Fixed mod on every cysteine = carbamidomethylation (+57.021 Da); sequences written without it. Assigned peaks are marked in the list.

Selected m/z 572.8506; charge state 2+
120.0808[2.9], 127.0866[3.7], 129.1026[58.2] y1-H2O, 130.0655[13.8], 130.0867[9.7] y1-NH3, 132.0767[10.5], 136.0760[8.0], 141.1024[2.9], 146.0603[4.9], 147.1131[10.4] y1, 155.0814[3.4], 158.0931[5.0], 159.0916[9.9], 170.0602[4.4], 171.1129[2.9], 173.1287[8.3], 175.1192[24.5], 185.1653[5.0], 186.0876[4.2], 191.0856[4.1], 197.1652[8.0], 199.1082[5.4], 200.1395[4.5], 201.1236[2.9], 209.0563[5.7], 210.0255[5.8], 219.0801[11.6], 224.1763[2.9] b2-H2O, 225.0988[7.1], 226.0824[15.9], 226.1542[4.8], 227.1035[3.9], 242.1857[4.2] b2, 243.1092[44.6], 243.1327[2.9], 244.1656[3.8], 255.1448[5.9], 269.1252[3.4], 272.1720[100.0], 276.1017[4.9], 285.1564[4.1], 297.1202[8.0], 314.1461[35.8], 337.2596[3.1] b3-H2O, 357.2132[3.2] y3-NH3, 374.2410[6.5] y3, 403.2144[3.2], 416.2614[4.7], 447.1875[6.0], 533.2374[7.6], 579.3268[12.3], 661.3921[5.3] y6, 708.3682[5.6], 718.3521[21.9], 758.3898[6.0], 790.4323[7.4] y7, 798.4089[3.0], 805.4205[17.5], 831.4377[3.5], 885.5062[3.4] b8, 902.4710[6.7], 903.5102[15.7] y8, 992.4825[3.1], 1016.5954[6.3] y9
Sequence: KLIESSINIK 0.90
Molecular formula: C51H93N13O16; Share of listed intensity explained: 21%; Backbone bonds with an ion: 7 of 9; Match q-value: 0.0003; Measured neutral mass: 1143.687 Da; Residues whose order the peaks leave open: S5-I7

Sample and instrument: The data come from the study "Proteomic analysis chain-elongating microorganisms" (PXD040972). A chain-elongating enrichment culture dominated by Clostridium kluyveri was grown in batch bioreactors with ethanol as the only substrate (or with added acetate or butyrate) to test whether the catabolic stoichiometry shifts, for example to direct ethanol-to-hexanoate conversion. Whole-cell shotgun proteomics compared biomass from the inoculum with samples taken at the start of later metabolic phases of the ethanol-only batch, each injected in technical replicate. Sample conditions: organism: Clostridium kluyveri-dominated enrichment culture; material: cell pellet; medium: mineral medium. Digestion was done with trypsin. Instrument used: Q Exactive. Fragmentation used: HCD.